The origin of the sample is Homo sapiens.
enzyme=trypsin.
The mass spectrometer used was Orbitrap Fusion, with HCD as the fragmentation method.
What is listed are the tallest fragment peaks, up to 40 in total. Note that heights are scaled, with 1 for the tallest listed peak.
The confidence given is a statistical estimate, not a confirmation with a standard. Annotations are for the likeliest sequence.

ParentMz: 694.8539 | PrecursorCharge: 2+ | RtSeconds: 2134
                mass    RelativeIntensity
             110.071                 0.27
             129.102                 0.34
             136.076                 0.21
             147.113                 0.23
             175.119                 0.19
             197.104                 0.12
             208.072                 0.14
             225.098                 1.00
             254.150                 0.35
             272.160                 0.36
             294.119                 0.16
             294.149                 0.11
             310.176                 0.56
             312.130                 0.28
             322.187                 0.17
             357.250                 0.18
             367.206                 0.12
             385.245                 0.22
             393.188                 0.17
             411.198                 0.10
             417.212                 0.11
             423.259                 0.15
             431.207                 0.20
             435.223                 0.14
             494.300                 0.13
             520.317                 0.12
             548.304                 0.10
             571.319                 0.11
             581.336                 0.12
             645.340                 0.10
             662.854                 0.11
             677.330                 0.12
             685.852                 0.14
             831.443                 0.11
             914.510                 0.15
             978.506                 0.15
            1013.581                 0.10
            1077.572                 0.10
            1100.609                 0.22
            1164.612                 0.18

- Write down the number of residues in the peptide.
  A total of 12 residues.

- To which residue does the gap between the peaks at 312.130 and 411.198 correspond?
  The peaks are 99.068 apart, matching valine (V) with residue mass 99.068.

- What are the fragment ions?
  110.07: immonium H | 129.10: y1-H2O | 147.11: y1 | 197.10: a2 | 225.10: b2 | 294.12: b3-H2O | 294.15: y2 | 312.13: b3 | 367.21: y3-CH4SO | 393.19: b4-H2O | 411.20: b4 | 431.21: y3 | 435.22: internal FSVT | 581.34: y5-CH4SO | 645.34: y5 | 662.85: p-CH4SO++ | 685.85: p-H2O++ | 831.44: y7 | 914.51: y8-CH4SO | 978.51: y8 | 1013.58: y9-CH4SO | 1077.57: y9 | 1100.61: y10-CH4SO | 1164.61: y10

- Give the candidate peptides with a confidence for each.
  SHSVFSVTIHM[Oxidation]K
Assignment confidence: confident, 99%

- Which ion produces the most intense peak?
  What appears at m/z 225.098 is b2, namely the first 2 residues (SH), charge 1+.

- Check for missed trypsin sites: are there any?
  Zero.